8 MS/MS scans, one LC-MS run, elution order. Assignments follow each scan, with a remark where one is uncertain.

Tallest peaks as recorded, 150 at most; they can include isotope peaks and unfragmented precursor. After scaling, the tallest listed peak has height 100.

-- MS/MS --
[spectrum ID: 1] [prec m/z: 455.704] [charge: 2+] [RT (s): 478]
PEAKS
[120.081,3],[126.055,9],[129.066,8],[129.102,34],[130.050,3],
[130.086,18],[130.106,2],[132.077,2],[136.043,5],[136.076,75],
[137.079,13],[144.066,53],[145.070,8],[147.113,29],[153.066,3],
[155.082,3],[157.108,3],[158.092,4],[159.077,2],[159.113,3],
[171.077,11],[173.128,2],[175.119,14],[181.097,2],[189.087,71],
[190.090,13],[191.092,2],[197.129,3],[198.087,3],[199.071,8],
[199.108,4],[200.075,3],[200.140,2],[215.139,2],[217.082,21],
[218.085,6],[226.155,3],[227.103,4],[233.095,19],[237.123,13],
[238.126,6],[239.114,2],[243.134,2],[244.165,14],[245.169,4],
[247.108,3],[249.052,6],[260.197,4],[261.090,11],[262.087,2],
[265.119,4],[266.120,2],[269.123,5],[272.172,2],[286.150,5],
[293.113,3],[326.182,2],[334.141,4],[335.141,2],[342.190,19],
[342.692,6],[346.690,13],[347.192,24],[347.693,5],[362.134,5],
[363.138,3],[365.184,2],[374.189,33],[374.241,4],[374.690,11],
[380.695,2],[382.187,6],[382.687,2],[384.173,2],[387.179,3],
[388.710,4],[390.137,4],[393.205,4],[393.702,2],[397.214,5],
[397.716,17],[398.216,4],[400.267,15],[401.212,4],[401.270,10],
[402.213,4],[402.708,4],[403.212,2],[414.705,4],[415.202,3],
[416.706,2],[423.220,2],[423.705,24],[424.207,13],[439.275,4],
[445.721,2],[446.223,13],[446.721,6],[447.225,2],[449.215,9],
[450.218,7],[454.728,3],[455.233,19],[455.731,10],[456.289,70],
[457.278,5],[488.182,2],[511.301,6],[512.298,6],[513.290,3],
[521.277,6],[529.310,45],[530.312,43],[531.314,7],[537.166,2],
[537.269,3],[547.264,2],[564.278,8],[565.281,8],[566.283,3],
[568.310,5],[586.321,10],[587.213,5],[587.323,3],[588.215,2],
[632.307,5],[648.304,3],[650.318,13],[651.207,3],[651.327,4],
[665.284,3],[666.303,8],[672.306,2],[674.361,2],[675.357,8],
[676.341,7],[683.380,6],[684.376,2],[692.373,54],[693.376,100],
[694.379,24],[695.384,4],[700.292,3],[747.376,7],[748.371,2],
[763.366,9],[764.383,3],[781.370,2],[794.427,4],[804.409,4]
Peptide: M[Dioxidation]PEM[Oxidation]NIK
P(correct): 90%
Next best: n/a
Monoisotopic mass: 909.3936 Da
Explained intensity: 22%
Bond coverage: 6 of 6
Observed mass: 909.393 Da
Peak annotations: 129.102 -> y1-H2O; 374.189 -> y6++; 147.113 -> y1; 423.705 -> prec-CH4SO++; 233.095 -> a2; 342.190 -> y6-CH4SO++; 130.086 -> y1-NH3; 650.318 -> y5; 424.207 -> prec-CH4SO++ isotope; 374.690 -> y6++ isotope; 261.090 -> b2; 586.321 -> y5-CH4SO; 747.376 -> y6; 521.277 -> y4; 342.692 -> y6-CH4SO++ isotope; 587.213 -> b5-CH4SO; 136.043 -> a1; 362.134 -> a3; 632.307 -> y5-H2O; 457.278 -> y4-CH4SO; 260.197 -> y2; 651.327 -> y5 isotope; 390.137 -> b3; 374.241 -> y3; 651.207 -> b5; 587.323 -> y5-CH4SO isotope; 363.138 -> a3 isotope; 130.106 -> y1-H2O isotope; 537.166 -> b4; 365.184 -> y6-H2O++; 588.215 -> b5-CH4SO isotope

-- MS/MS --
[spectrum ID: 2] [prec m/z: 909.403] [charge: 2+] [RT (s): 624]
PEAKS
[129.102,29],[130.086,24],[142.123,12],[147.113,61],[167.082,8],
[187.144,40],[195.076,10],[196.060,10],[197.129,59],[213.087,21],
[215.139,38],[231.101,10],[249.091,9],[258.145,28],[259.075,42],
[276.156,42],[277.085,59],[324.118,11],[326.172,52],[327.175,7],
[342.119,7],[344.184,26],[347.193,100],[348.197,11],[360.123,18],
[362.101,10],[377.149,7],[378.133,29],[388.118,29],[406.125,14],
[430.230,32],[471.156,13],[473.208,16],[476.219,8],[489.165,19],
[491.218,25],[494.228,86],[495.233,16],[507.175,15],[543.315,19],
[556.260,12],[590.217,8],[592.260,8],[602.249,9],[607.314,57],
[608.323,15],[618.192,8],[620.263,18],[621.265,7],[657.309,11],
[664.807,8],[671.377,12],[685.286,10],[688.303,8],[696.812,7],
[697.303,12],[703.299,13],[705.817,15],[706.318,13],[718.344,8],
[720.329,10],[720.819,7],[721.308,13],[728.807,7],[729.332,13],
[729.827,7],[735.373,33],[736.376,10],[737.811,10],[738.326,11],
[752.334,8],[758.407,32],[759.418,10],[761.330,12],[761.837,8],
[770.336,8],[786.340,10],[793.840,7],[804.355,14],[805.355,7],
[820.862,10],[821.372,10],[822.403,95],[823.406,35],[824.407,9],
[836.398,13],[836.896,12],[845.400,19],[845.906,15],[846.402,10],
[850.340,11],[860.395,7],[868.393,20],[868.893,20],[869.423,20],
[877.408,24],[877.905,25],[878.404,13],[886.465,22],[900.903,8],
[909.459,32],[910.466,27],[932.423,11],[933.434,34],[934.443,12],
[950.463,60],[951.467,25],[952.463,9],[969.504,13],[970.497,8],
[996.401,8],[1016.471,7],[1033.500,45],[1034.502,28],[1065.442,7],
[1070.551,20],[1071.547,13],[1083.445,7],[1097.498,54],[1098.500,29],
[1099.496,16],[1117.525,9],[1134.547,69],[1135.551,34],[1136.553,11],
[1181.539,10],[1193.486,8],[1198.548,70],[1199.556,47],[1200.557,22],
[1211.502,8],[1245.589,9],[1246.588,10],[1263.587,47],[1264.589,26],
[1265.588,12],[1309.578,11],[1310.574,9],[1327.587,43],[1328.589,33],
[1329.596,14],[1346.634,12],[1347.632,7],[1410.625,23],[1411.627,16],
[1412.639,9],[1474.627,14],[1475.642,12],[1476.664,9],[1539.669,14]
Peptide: LTEMETM[Dioxidation]QSQLM[Oxidation]AEK
P(correct): 65%
Next best: LTEM[Dioxidation]ETMQSQLM[Oxidation]AEK (confidence 20%); none of these (confidence 15%)
The peaks do not settle the modification site.
Observed mass: 1816.791 Da
Peak annotations for the first candidate: 347.193 -> y3; 822.403 -> y7; 494.228 -> y4; 147.113 -> y1; 950.463 -> y8; 197.129 -> b2-H2O; 607.314 -> y5; 326.172 -> b3-H2O; 276.156 -> y2; 187.144 -> a2; 215.139 -> b2; 823.406 -> y7 isotope; 933.434 -> y8-NH3; 735.373 -> y6; 758.407 -> y7-CH4SO; 430.230 -> y4-CH4SO; 129.102 -> y1-H2O; 258.145 -> y2-H2O; 344.184 -> b3; 877.905 -> prec-CH4SO++ isotope; 951.467 -> y8 isotope; 130.086 -> y1-NH3; 877.408 -> prec-CH4SO++; 1410.625 -> y12-CH4SO; 886.465 -> y8-CH4SO; 543.315 -> y5-CH4SO; 1411.627 -> y12-CH4SO isotope; 495.233 -> y4 isotope; 705.817 -> y12-CH4SO++; 608.323 -> y5 isotope; 1539.669 -> y13-CH4SO; 1474.627 -> y12; 878.404 -> prec-CH4SO++ 2nd isotope; 706.318 -> y12-CH4SO++ isotope; 1475.642 -> y12 isotope; 934.443 -> y8-NH3 isotope; 671.377 -> y6-CH4SO; 850.340 -> b7-H2O; 348.197 -> y3 isotope; 737.811 -> y12++; 736.376 -> y6 isotope; 824.407 -> y7 2nd isotope; 952.463 -> y8 2nd isotope; 1412.639 -> y12-CH4SO 2nd isotope; 996.401 -> b8; 476.219 -> y4-H2O; 1193.486 -> b10-H2O; 1211.502 -> b10; 718.344 -> y6-NH3; 728.807 -> y12-H2O++; 327.175 -> b3-H2O isotope

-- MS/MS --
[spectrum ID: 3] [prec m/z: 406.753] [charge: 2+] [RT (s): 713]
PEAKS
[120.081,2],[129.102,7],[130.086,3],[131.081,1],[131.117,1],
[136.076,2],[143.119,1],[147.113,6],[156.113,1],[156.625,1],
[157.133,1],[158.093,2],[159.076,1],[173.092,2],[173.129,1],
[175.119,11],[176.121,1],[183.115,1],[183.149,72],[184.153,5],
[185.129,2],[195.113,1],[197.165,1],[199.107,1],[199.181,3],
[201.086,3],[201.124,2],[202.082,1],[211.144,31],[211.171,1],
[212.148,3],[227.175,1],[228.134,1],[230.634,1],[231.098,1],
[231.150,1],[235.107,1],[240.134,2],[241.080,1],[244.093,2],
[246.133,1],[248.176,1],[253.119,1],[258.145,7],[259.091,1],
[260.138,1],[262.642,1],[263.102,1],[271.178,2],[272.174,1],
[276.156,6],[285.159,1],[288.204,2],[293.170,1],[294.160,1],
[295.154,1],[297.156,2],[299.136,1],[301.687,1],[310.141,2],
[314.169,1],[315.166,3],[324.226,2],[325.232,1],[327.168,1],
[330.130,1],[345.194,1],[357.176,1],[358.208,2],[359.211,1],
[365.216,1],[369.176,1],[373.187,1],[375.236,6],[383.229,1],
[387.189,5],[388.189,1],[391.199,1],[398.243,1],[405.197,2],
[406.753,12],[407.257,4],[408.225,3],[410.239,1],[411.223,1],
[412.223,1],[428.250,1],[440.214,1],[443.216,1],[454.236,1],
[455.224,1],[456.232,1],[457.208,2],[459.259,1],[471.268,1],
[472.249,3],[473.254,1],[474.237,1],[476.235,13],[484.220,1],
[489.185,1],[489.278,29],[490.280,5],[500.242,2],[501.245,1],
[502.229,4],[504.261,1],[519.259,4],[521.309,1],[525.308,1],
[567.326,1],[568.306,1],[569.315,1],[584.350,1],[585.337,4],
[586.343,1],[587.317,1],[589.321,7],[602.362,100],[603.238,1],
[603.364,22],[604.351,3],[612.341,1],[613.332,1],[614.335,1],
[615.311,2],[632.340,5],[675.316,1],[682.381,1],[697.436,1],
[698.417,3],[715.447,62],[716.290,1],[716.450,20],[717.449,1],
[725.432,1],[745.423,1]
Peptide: PLLNSIR
P(correct): 99%
Next best: n/a
Monoisotopic mass: 811.4916 Da
Explained intensity: 75%
Bond coverage: 6 of 6
Observed mass: 811.491 Da
Peak annotations: 602.362 -> y5; 183.149 -> a2; 715.447 -> y6; 211.144 -> b2; 489.278 -> y4; 603.364 -> y5 isotope; 716.450 -> y6 isotope; 406.753 -> prec++; 175.119 -> y1; 375.236 -> y3; 184.153 -> a2 isotope; 490.280 -> y4 isotope; 585.337 -> y5-NH3; 407.257 -> prec++ isotope; 472.249 -> y4-NH3; 199.181 -> internal LL-CO; 698.417 -> y6-NH3; 315.166 -> internal LNS; 212.148 -> b2 isotope; 358.208 -> y3-NH3; 288.204 -> y2; 158.093 -> y1-NH3; 324.226 -> b3; 271.178 -> y2-NH3; 297.156 -> internal LNS-H2O; 201.124 -> internal SI; 227.175 -> internal LL; 228.134 -> internal LN; 584.350 -> y5-H2O; 173.129 -> internal SI-CO; 398.243 -> prec-NH3++; 586.343 -> y5-NH3 isotope; 473.254 -> y4-NH3 isotope; 176.121 -> y1 isotope; 202.082 -> internal NS; 428.250 -> internal LLNS; 293.170 -> y5-NH3++; 697.436 -> y6-H2O; 717.449 -> y6 2nd isotope; 471.268 -> y4-H2O; 301.687 -> y5++; 359.211 -> y3-NH3 isotope; 325.232 -> b3 isotope; 525.308 -> b5

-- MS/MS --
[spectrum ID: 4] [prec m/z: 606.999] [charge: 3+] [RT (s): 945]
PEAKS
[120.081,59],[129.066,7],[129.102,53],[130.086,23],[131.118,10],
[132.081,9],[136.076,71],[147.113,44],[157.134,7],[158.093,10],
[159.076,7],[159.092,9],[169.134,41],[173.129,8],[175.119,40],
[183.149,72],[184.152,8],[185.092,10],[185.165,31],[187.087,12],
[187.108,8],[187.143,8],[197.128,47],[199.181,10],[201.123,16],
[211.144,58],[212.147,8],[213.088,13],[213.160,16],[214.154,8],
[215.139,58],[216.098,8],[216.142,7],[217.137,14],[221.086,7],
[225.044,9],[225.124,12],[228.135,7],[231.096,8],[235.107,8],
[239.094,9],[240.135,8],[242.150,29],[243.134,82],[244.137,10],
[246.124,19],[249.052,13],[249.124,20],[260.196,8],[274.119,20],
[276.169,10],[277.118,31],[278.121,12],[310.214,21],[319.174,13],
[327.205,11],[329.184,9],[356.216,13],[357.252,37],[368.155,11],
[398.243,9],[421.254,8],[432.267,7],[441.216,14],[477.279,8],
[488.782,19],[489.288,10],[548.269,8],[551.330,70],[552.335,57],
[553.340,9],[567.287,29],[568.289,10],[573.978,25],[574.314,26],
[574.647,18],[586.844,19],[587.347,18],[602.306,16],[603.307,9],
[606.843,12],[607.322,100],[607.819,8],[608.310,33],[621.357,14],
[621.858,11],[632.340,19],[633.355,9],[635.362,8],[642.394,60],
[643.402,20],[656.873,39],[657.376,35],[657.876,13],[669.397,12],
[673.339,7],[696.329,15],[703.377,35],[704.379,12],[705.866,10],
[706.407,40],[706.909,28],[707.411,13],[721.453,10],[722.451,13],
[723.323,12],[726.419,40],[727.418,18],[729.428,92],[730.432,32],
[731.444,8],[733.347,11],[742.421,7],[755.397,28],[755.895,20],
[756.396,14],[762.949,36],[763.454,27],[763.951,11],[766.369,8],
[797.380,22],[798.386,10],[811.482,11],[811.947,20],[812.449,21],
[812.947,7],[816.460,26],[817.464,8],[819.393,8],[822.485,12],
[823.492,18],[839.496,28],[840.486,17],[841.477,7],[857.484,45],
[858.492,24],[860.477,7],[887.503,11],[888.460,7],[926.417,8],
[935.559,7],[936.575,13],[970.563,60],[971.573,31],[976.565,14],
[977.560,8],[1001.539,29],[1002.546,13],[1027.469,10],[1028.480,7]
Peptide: VPLVAS[Phospho]PVHLGPSQPLK
P(correct): 98%
Next best: n/a
Monoisotopic mass: 1817.9805 Da
Explained intensity: 31%
Bond coverage: 12 of 16
Observed mass: 1817.975 Da
Peak annotations: 129.102 -> y1-H2O; 197.128 -> b2; 147.113 -> y1; 169.134 -> a2; 726.419 -> y7; 706.407 -> y14-H3PO4++; 656.873 -> y13-H3PO4++; 357.252 -> y3; 762.949 -> y15-H3PO4++; 657.376 -> y13-H3PO4++ isotope; 839.496 -> y8; 706.909 -> y14-H3PO4++ isotope; 755.397 -> y14++; 763.454 -> y15-H3PO4++ isotope; 574.314 -> y16+++ isotope; 573.978 -> y16+++; 130.086 -> y1-NH3; 310.214 -> b3; 812.449 -> y15++ isotope; 811.947 -> y15++; 755.895 -> y14++ isotope; 488.782 -> y9++; 586.844 -> y11++; 574.647 -> y16+++ 2nd isotope; 727.418 -> y7 isotope; 587.347 -> y11++ isotope; 621.357 -> y12-H3PO4++; 976.565 -> y9; 756.396 -> y14++ 2nd isotope; 657.876 -> y13-H3PO4++ 2nd isotope; 707.411 -> y14-H3PO4++ 2nd isotope; 669.397 -> y6; 822.485 -> y8-NH3; 763.951 -> y15-H3PO4++ 2nd isotope; 811.482 -> y16-H3PO4++; 621.858 -> y12-H3PO4++ isotope; 489.288 -> y9++ isotope; 705.866 -> y13++; 260.196 -> y2; 812.947 -> y15++ 2nd isotope; 860.477 -> y16++

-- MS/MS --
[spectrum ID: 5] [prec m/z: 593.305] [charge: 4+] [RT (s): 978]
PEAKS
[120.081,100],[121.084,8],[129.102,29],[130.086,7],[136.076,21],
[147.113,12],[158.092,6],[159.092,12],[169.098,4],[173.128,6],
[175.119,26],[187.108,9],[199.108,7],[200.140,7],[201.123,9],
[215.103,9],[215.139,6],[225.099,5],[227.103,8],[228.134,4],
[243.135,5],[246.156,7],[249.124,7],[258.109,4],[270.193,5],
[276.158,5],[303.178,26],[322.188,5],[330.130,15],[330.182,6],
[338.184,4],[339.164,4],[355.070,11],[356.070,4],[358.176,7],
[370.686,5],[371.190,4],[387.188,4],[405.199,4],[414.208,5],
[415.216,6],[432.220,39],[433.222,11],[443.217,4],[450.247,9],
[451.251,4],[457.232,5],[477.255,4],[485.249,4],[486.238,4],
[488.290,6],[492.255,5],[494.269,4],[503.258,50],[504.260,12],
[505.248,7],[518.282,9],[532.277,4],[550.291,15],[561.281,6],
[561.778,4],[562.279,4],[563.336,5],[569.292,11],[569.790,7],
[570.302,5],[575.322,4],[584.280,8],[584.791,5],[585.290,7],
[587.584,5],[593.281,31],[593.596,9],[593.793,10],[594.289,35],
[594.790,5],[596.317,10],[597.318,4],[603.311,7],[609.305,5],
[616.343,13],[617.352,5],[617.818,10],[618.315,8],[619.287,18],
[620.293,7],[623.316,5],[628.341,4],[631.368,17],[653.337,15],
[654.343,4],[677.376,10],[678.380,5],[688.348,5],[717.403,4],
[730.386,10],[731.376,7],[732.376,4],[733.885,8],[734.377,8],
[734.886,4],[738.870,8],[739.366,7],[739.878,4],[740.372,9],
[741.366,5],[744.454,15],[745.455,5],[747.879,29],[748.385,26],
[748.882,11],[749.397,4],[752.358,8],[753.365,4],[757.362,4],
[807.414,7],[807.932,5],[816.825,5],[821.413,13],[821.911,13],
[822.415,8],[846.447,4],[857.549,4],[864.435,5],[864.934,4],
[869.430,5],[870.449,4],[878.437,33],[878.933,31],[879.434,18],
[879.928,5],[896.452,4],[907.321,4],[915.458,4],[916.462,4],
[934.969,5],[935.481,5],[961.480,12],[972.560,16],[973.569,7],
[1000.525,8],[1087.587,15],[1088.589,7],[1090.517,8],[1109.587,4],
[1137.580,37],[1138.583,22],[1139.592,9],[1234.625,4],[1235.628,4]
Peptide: QNLFTTWSHHLQQANIQFR selected as M+1
P(correct): 70%
Next best: none of these (confidence 30%)
Observed mass: 2369.191 Da (M+1 peak)
Peak annotations: 120.081 -> imm. F; 503.258 -> b4; 175.119 -> y1; 159.092 -> imm. W; 504.260 -> y16++++; 677.376 -> y5; 450.247 -> y3; 121.084 -> imm. F isotope; 731.376 -> y6-NH3; 158.092 -> y1-NH3; 563.336 -> y4; 678.380 -> y5 isotope; 322.188 -> y2; 225.099 -> b2-H2O; 732.376 -> y6-NH3 isotope; 486.238 -> b4-NH3; 339.164 -> b3-NH3; 338.184 -> b3-H2O; 451.251 -> y3 isotope; 485.249 -> b4-H2O

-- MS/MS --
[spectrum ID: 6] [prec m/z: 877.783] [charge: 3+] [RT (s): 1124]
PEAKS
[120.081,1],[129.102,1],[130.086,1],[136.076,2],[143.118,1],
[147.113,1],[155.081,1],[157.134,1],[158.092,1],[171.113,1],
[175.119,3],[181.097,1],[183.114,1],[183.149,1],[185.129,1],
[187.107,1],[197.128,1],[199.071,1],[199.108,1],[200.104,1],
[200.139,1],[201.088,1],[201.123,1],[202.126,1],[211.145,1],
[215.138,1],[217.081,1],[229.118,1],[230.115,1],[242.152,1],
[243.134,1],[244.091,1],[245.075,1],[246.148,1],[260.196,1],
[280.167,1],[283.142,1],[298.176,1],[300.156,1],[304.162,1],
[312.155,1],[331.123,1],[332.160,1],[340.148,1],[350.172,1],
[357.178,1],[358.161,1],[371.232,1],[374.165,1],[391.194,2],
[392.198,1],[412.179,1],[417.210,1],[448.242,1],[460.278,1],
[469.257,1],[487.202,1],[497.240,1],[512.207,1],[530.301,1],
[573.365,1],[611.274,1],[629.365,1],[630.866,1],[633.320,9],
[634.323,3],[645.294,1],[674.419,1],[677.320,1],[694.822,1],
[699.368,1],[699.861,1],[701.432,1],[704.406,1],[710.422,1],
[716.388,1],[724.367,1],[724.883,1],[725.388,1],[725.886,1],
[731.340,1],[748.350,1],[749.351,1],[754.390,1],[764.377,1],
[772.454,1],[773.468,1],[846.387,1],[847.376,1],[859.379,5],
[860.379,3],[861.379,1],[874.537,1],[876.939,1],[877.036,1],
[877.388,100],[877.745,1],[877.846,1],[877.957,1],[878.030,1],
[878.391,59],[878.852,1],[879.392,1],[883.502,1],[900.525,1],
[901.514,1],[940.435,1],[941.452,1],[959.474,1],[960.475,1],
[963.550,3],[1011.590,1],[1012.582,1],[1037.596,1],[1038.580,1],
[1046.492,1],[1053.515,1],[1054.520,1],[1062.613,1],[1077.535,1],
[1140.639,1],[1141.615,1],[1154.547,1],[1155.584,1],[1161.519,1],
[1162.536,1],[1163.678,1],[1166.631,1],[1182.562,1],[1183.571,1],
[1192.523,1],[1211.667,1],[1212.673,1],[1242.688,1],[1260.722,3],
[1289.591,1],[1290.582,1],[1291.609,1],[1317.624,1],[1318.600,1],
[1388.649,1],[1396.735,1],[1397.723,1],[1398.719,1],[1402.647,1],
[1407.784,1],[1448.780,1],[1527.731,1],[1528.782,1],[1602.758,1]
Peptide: DATSHVLTDLEPGQEYTVLLTAEK selected as M+1
P(correct): 75%
Next best: none of these (confidence 25%)
Observed mass: 2630.327 Da (M+1 peak)
Peak annotations: 136.076 -> imm. Y; 129.102 -> y1-H2O; 147.113 -> y1; 1182.562 -> b11; 725.388 -> y13++ isotope; 940.435 -> b9; 1183.571 -> b11 isotope; 724.883 -> y13++; 611.274 -> b6; 130.086 -> y1-NH3; 1053.515 -> b10; 773.468 -> y7; 448.242 -> y4; 1037.596 -> y9; 874.537 -> y8; 724.367 -> b7; 725.886 -> y13++ 2nd isotope; 674.419 -> y6; 1166.631 -> y10; 512.207 -> b5; 1054.520 -> b10 isotope; 1448.780 -> y13

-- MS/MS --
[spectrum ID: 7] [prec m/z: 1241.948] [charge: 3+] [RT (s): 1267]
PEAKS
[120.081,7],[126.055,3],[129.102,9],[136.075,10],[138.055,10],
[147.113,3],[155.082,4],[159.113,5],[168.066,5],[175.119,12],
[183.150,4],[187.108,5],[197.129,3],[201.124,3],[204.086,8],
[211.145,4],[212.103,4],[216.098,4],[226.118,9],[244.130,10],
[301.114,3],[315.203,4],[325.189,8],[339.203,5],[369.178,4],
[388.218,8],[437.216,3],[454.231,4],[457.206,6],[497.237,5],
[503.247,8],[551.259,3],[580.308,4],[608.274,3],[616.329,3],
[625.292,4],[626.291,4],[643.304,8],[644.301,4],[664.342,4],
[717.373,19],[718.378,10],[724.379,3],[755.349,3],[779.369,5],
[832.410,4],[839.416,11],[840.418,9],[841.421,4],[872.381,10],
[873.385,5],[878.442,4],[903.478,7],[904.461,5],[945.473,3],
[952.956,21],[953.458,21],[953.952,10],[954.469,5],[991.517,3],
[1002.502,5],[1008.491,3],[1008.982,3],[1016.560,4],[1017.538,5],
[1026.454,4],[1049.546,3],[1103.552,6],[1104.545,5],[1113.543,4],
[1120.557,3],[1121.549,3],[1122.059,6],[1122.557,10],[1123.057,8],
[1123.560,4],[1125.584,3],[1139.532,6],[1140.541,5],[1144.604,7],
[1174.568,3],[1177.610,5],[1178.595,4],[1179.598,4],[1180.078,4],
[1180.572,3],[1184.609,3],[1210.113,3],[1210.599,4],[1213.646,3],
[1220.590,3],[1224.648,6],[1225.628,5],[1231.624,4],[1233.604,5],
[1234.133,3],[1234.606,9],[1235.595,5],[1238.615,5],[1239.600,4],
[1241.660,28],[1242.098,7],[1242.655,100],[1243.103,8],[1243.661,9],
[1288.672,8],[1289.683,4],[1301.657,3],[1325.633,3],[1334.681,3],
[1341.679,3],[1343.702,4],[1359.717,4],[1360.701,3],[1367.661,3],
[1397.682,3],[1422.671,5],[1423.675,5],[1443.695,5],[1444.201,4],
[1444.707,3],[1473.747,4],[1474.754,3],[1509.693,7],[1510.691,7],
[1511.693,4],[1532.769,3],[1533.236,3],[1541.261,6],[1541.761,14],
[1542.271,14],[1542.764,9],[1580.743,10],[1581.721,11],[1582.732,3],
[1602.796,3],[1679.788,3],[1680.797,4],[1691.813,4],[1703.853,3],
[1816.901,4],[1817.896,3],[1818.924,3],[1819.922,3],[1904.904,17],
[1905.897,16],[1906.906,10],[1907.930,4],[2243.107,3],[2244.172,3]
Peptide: SVGVGNEPVGELPEESPQPRVASGM[Oxidation]VTGLDHYIER selected as M+2
P(correct): 60%
Next best: SVGVGNEPVGELP[Oxidation]EESPQPRVASGMVTGLDHYIER selected as M+2 (confidence 10%); SVGVGNEPVGELPEESP[Oxidation]QPRVASGMVTGLDHYIER selected as M+2 (confidence 5%); SVGVGNEPVGELPEESPQP[Oxidation]RVASGMVTGLDHYIER selected as M+2 (confidence 5%); none of these (confidence 20%)
The peaks do not settle the modification site.
Observed mass: 3722.822 Da (M+2 peak)
Peak annotations for the first candidate: 717.373 -> y5; 175.119 -> y1; 839.416 -> b9; 1122.557 -> b12-NH3 isotope; 244.130 -> b3; 136.075 -> imm. Y; 1580.743 -> b16; 718.378 -> y5 isotope; 840.418 -> b9 isotope; 226.118 -> b3-H2O; 325.189 -> b4-H2O; 643.304 -> b7; 1103.552 -> y9; 159.113 -> a2; 497.237 -> b6-NH3; 1002.502 -> y8; 187.108 -> b2; 644.301 -> b7 isotope; 626.291 -> b7-H2O isotope; 1123.560 -> b12-NH3 2nd isotope; 625.292 -> b7-H2O; 878.442 -> b10-H2O; 1178.595 -> b24-NH3++; 216.098 -> internal ASG; 580.308 -> y4; 841.421 -> b9 2nd isotope; 832.410 -> y6; 945.473 -> y7; 1121.549 -> b12-NH3; 301.114 -> internal GNE; 1120.557 -> b12-H2O; 1184.609 -> y10-H2O

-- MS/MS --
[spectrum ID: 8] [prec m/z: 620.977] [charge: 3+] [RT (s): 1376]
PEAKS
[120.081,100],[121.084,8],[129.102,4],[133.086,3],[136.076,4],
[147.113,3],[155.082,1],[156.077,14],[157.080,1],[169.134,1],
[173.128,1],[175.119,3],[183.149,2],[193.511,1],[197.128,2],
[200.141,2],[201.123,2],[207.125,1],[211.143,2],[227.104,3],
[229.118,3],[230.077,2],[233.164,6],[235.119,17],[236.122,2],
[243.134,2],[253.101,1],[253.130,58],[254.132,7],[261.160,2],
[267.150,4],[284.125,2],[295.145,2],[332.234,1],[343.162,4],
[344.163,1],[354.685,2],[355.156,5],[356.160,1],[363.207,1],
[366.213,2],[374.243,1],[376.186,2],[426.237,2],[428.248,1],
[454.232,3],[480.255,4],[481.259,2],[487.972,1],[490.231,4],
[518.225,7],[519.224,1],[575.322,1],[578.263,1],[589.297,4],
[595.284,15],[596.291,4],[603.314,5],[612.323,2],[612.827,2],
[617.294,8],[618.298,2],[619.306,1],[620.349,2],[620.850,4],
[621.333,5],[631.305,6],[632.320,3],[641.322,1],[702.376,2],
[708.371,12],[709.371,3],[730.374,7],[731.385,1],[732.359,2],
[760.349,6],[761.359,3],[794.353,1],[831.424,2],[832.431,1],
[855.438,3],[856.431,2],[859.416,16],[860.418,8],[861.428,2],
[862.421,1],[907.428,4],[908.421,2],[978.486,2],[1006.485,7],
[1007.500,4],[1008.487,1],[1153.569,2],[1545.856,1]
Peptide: VPEGAYLEFFIDNIPH
P(correct): 99%
Next best: n/a
Monoisotopic mass: 1859.9094 Da
Explained intensity: 81%
Bond coverage: 12 of 15
Observed mass: 1859.909 Da
Peak annotations: 120.081 -> imm. F; 253.130 -> y2; 235.119 -> y2-H2O; 859.416 -> b8; 595.284 -> y5; 156.077 -> y1; 708.371 -> y6; 617.294 -> b6; 860.418 -> b8 isotope; 121.084 -> imm. F isotope; 730.374 -> b7; 254.132 -> y2 isotope; 518.225 -> internal PEGAY; 1006.485 -> b9; 631.305 -> internal PEGAYL; 233.164 -> internal FI-CO; 343.162 -> internal IDN; 596.291 -> y5 isotope; 589.297 -> a6; 490.231 -> internal FIDN; 480.255 -> y4; 136.076 -> imm. Y; 267.150 -> internal FF-CO; 855.438 -> y7; 454.232 -> b5; 709.371 -> y6 isotope; 227.104 -> internal PE; 229.118 -> internal ID; 201.123 -> internal ID-CO; 1153.569 -> b10; 376.186 -> internal FID; 236.122 -> y2-H2O isotope; 230.077 -> internal DN; 481.259 -> y4 isotope; 618.298 -> b6 isotope; 978.486 -> a9; 211.143 -> internal IP; 183.149 -> internal IP-CO; 197.128 -> b2; 426.237 -> a5; 243.134 -> internal LE; 261.160 -> internal FI; 295.145 -> internal FF; 831.424 -> a8; 354.685 -> y6++; 861.428 -> b8 2nd isotope; 366.213 -> y3; 284.125 -> internal PEG; 619.306 -> b6 2nd isotope; 832.431 -> a8 isotope; 169.134 -> a2; 578.263 -> y5-NH3; 519.224 -> internal PEGAY isotope; 157.080 -> y1 isotope; 344.163 -> internal IDN isotope

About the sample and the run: Sample conditions: strain: H9c2. Cleavage enzyme: trypsin. Ions fragmented via HCD.